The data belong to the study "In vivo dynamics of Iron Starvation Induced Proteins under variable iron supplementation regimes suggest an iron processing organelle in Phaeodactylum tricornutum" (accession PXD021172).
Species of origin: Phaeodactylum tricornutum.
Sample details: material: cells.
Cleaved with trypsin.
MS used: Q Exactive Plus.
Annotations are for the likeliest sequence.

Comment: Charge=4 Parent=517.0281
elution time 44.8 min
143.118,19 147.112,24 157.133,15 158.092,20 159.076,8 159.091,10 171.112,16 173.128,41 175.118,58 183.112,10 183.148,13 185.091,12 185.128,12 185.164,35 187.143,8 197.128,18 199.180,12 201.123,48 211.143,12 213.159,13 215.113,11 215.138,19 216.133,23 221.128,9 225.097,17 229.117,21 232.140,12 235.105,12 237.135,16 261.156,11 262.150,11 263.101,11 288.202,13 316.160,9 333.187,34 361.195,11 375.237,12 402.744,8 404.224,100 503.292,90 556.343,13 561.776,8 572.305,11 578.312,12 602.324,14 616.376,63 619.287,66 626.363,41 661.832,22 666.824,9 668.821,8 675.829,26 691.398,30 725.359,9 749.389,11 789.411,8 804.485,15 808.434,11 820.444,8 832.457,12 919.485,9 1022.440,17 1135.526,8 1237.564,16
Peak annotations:
404.22,y4
503.29,y5
619.29,b12++
616.38,y6
175.12,y1
201.12,internal DI-CO
185.16,internal IV-CO
333.19,y3
675.83,b13++
216.13,b2
229.12,internal DI
158.09,y1-NH3
143.12,internal VA-CO
1237.56,b12
171.11,internal VA
213.16,internal IV
232.14,y2
578.31,b17+++
215.11,y2-NH3
263.10,internal FD
725.36,b14++
316.16,y3-NH3
666.82,b13-H2O++
561.78,b11++
159.08,internal TG
Leading candidate: SKGGGEKTETFDIVLVATGR
Confidence in the match: 99%
Matched intensity: 57%
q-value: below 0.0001
Protein: Dihydrolipoyl dehydrogenase (DLDH, B7FVM3)
Taxon: Phaeodactylum tricornutum